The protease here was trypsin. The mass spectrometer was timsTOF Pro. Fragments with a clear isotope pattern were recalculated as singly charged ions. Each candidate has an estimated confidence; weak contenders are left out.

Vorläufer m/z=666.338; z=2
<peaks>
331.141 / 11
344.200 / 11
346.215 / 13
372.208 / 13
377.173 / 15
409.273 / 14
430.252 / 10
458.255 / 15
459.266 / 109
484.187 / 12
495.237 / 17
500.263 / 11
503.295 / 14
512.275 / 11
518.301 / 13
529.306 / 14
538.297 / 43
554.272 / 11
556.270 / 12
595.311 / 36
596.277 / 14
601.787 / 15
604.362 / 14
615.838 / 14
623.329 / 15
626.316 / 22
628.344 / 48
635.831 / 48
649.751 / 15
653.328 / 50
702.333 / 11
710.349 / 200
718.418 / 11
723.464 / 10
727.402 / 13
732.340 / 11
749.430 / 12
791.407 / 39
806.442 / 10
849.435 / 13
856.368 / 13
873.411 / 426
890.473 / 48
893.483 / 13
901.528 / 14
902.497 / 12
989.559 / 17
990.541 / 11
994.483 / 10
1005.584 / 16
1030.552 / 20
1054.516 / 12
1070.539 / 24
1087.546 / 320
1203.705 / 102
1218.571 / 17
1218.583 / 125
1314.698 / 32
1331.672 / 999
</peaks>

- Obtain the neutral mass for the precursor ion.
  It is 1330.661 Da, since (m/z − 1.00728) × 2 gives that value.

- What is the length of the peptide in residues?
  10 amino acid residues.

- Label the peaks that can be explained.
  y(4) at 538.297, y(5) +D at 653.328, y(6) +G at 710.349, y(7) +Y at 873.411, y(8) +K[+86.0368] at 1087.546, y(9) +M at 1218.583, b(3) +LMK[+86.0368] at 459.266, b(8) at 994.483, prec at 1331.672

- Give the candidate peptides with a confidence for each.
  LMK[+86.0368]YGDSLYR
Assignment confidence: fairly confident

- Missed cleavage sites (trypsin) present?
  Count: 0.